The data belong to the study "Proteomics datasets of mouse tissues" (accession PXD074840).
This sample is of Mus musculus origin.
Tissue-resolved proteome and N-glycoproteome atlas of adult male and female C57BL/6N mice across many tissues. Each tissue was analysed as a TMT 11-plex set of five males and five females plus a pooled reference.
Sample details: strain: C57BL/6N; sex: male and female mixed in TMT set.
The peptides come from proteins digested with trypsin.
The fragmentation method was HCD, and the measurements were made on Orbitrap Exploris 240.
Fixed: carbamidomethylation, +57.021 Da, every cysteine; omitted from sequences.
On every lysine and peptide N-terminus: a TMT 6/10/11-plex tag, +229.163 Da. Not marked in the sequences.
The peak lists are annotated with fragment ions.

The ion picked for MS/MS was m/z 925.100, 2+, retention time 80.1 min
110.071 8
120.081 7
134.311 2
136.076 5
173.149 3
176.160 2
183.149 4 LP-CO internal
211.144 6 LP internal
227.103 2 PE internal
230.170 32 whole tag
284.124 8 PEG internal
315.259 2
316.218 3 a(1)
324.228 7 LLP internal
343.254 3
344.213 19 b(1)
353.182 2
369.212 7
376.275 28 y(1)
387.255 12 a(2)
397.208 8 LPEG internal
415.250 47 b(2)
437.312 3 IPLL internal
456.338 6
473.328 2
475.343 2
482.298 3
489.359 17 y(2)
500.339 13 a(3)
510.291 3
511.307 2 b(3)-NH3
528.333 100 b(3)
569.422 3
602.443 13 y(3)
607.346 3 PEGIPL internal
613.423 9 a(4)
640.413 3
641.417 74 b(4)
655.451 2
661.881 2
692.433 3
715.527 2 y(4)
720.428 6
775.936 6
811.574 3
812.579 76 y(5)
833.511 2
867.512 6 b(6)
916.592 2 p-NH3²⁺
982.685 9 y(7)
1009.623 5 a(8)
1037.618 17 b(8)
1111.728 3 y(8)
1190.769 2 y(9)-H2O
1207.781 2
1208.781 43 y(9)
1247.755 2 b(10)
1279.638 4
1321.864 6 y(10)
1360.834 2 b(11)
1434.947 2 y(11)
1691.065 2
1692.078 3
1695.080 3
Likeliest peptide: NALLPEGIPLLLK, 99%
Molecular formula: C82[13C]8H155N17[15N]2O21; Monoisotopic mass: 1848.1854 Da; Explained intensity: 85%; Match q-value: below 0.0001; Source protein: Microsomal triglyceride transfer protein large subunit (Mttp, O08601); Organism: Mus musculus; Measured neutral mass: 1848.185 Da; Stretches of unproven order: G7-I8